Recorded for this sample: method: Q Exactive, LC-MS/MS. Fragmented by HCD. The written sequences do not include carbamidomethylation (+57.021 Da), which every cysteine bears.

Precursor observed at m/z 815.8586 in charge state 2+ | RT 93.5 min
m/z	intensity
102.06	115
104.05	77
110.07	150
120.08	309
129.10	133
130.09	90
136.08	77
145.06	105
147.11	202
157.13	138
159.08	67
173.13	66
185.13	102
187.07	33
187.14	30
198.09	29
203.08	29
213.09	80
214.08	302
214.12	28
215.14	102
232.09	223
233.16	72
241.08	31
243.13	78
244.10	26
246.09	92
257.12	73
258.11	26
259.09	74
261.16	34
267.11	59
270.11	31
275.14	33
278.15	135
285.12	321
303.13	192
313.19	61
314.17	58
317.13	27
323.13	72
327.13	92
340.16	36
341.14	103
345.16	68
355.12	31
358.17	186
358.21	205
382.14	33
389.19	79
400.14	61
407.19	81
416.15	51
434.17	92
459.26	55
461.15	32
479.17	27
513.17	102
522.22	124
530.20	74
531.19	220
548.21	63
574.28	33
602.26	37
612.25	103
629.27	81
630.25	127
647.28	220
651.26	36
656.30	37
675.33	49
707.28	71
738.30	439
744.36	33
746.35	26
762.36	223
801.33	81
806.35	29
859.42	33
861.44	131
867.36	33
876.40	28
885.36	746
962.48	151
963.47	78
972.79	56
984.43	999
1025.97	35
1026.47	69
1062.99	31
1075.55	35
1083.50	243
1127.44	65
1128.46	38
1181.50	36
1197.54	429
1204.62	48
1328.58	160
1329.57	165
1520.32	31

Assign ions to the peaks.
147.11 y1 +K, 278.15 y2 +M, 407.19 y3 +E, 522.22 y4 +D, 651.26 y5 +E, 738.30 y6 +S, 885.36 y7 +F, 984.43 y8 +V, 1083.50 y9 +V, 1197.54 y10 +N, 1328.58 y11 +M, 145.06 b2 +SG, 232.09 b3 +S, 303.13 b4 +A, 434.17 b5 +M, 548.21 b6 +N, 647.28 b7 +V, 746.35 b8 +V, 129.10 y1-H2O, 130.09 y1-NH3, 389.19 y3-H2O, 867.36 y7-H2O, 214.08 b3-H2O, 285.12 b4-H2O, 530.20 b6-H2O, 531.19 b6-NH3, 629.27 b7-H2O, 630.25 b7-NH3, 275.14 a4, 159.08 int SA, 203.08 int AM, 214.12 int NV, 246.09 int MN, 313.19 int NVV, 317.13 int AMN, 345.16 int MNV, 461.15 int SEDE, 102.06 immonium E, 104.05 immonium M, 120.08 immonium F, 1329.57 y11 13C

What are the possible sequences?
SGSAMNVVFSEDEMK [near certain]

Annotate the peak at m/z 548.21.
It is b6 at m/z 548.21: the first 6 residues (SGSAMN), charge 1+.

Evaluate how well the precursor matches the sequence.
With a calculated m/z of 815.8580, the error comes to +0.7 ppm.

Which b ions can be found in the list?
b2, b3, b4, b5, b6, b7 and b8.